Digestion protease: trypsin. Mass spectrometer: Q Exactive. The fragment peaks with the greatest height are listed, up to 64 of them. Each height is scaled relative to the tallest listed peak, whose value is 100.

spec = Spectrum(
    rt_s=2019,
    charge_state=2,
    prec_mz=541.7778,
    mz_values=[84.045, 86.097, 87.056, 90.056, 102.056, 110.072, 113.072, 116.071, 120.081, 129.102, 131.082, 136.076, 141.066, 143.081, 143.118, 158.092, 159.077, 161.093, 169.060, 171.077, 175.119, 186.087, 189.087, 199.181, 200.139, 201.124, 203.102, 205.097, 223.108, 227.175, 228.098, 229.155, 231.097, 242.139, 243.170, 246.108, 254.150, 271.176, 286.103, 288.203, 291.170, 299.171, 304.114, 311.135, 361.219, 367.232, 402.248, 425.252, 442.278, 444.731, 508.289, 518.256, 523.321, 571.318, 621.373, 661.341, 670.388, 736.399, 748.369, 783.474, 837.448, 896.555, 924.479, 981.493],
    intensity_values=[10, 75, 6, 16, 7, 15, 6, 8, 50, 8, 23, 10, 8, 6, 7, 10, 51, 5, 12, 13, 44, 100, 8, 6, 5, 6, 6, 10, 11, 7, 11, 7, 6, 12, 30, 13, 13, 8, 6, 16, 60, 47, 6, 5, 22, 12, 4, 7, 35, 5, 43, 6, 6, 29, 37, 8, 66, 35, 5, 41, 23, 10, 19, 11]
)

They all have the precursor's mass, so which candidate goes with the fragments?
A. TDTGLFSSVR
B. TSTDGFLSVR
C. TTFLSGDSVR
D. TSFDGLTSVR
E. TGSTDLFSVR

Answer: E, TGSTDLFSVR.

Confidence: almost certain, 99%
What each peak is:
175.119	y1
361.219	y3
508.289	y4
621.373	y5
736.399	y6
837.448	y7
924.479	y8
981.493	y9
159.077	b2
246.108	b3
158.092	y1-NH3
141.066	b2-H2O
228.098	b3-H2O
131.082	a2
286.103	internal STD-H2O
304.114	internal STD
86.097	immonium L/I
120.081	immonium F
Probable co-eluting peptide: ANLLVEPVAR/2 at m/z 541.32, with b2 186.087, b3 299.171, y4 442.278, y5 571.318, y6 670.388, y7 783.474, y8 896.555